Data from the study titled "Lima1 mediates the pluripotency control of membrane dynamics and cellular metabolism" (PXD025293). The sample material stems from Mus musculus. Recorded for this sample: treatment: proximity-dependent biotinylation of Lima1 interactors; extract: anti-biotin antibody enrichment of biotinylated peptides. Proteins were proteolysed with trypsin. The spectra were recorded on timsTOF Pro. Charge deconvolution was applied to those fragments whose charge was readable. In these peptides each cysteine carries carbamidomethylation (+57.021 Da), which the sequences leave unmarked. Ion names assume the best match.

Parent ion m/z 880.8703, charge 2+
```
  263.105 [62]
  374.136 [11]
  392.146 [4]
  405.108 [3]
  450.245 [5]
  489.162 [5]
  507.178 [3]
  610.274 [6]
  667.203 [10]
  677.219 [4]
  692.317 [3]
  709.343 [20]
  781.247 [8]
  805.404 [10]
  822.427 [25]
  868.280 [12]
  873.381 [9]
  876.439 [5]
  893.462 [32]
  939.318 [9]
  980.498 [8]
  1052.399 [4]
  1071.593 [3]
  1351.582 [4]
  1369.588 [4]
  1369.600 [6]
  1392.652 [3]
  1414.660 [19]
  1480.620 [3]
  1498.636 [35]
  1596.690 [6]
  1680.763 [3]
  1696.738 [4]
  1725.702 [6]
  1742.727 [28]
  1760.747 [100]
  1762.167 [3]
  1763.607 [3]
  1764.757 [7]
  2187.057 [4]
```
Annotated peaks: 263.105 y2 +PM(ox); 392.146 y3 +E; 507.178 y4 +D; 667.203 y5 +C; 781.247 y6 +N; 868.280 y7 +S; 939.318 y8 +A; 1052.399 y9 +L; 450.245 b4; 610.274 b5 +C; 709.343 b6 +V; 822.427 b7 +L; 893.462 b8 +A; 980.498 b9 +S; 1369.600 b12 +NCD; 1498.636 b13 +E; 374.136 y3-H2O; 489.162 y4-H2O; 692.317 b6-NH3; 805.404 b7-NH3; 876.439 b8-NH3; 1351.582 b12-H2O; 1480.620 b13-H2O; 405.108 CDE internal
Candidate peptides:
- QAHLCVLASNCDEPM(ox) (99%)
Mods: oxidation on M15 | Molecular formula: C70H113N21O26S3 | Theoretical neutral mass: 1759.7328 Da | Precursor mass error: -3.8 ppm | Intensity explained: 59% | Backbone bonds with an ion: 10 of 14 | Protein match: Small ribosomal subunit protein eS12 (Rps12, P63323) | Cleavage: one end was not made by the enzyme